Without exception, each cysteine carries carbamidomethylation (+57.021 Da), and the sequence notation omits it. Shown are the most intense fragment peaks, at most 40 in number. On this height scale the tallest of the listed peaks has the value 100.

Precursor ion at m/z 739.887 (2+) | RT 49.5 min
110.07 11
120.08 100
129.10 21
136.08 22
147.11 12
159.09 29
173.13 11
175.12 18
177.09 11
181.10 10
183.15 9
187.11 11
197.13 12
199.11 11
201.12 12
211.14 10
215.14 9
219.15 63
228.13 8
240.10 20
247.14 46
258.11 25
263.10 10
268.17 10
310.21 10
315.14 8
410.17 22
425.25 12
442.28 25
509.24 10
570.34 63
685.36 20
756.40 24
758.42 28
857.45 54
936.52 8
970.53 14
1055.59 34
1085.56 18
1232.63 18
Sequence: VFFDITADGAPLGR
Conf.: 99%
Modified residues: none; Molecular formula: C68H103N17O20; Share of listed intensity explained: 65%; Backbone bonds with an ion: 9 of 13; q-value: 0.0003; Observed mass: 1477.759 Da; Residues whose order the peaks leave open: V1-F2, G9-A10, P11-G13
What each peak is:
110.07 11 unknown
120.08 100 imm F
129.10 21 unknown
136.08 22 unknown
147.11 12 unknown
159.09 29 unknown
173.13 11 unknown
175.12 18 y1
177.09 11 unknown
181.10 10 unknown
183.15 9 int PL-CO
187.11 11 unknown
197.13 12 int IT-H2O
199.11 11 unknown
201.12 12 unknown
211.14 10 int PL
215.14 9 int IT
219.15 63 a2
228.13 8 unknown
240.10 20 unknown
247.14 46 b2
258.11 25 unknown
263.10 10 int FD
268.17 10 int PLG
310.21 10 unknown
315.14 8 unknown
410.17 22 int FFD
425.25 12 y4-NH3
442.28 25 y4
509.24 10 b4
570.34 63 y6
685.36 20 y7
756.40 24 y8
758.42 28 unknown
857.45 54 y9
936.52 8 unknown
970.53 14 y10
1055.59 34 unknown
1085.56 18 y11
1232.63 18 y12

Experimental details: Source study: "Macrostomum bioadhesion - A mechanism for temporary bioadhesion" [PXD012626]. Organism: Macrostomum lignano. Sample details: strain: DV1. Protease used: trypsin. Instrument = Q Exactive; fragmentation = HCD.